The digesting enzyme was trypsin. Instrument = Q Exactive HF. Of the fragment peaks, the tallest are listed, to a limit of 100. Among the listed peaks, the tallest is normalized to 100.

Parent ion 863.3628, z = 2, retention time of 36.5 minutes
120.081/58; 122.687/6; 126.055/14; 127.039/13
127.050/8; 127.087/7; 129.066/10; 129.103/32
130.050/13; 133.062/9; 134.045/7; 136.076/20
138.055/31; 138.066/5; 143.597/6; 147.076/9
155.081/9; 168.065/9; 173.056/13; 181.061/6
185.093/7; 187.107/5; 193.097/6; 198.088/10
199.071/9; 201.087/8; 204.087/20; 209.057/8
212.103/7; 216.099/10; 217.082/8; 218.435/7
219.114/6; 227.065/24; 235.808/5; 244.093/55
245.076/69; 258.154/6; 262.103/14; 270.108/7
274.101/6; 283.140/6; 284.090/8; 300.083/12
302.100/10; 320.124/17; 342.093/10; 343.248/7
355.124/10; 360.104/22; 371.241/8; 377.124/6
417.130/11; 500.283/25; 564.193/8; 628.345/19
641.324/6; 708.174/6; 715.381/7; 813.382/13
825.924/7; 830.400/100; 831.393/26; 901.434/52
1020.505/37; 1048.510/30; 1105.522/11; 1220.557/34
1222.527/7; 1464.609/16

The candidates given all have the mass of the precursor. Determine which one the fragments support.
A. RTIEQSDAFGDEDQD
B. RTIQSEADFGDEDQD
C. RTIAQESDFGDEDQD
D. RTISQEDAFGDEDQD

A = RTIEQSDAFGDEDQD.

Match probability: 99%
Peak identities: immonium F = 120.08; y1 = 134.05; int. GD = 173.06; int. QS-H2O = 198.09; int. QS = 216.10; int. AF = 219.11; y2-H2O = 244.09; y2-NH3 = 245.08; b2 = 258.15; y2 = 262.10; int. SDA = 274.10; int. GDE-H2O = 284.09; int. GDE = 302.10; int. FGD = 320.12; a3 = 343.25; y3-NH3 = 360.10; b3 = 371.24; y3 = 377.12; b4 = 500.28; b5 = 628.35; b6 = 715.38; b7-NH3 = 813.38; b7 = 830.40; b8 = 901.43; a9 = 1020.51; b9 = 1048.51; b10 = 1105.52; b11 = 1220.56; b13 = 1464.61